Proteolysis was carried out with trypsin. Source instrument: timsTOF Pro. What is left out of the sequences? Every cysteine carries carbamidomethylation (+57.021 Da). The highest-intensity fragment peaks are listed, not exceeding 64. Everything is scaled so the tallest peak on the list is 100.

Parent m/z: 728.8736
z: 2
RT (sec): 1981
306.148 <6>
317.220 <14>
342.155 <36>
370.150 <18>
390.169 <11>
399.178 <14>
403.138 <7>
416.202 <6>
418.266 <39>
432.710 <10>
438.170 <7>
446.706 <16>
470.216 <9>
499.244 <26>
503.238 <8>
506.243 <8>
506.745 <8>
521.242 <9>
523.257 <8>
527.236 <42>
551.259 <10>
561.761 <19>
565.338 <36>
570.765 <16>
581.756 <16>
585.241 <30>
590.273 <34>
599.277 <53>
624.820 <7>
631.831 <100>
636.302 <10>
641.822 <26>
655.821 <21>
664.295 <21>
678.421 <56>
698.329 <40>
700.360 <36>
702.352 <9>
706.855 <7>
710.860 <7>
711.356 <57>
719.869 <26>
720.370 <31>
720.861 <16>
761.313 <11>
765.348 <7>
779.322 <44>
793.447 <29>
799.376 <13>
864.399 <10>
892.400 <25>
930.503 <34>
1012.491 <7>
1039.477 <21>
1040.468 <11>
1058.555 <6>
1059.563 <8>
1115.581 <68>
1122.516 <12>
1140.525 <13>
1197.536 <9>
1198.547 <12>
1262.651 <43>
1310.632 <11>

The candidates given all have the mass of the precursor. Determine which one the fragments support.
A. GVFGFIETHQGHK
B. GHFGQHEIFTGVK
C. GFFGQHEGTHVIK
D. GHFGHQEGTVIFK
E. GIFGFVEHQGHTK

(B)
Matched b and y ion counts: 3 for A, 13 for B, 5 for C, 11 for D and 3 for E.

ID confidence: very strong, 99%
Annotated peaks: y11++ (631.83) | y10 (1115.58) | y11 (1262.65) | b5 (527.24) | b3 (342.16) | y12++ (700.36) | y8 (930.50) | precursor-H2O++ isotope (720.37) | y7 (793.45) | precursor-H2O++ (719.87) | a5 (499.24) | b6 (664.30) | b12++ (655.82) | b4 (399.18) | b12 (1310.63) | a6 (636.30) | int(HFGQ) (470.22) | y9 isotope (1059.56) | y9 (1058.56)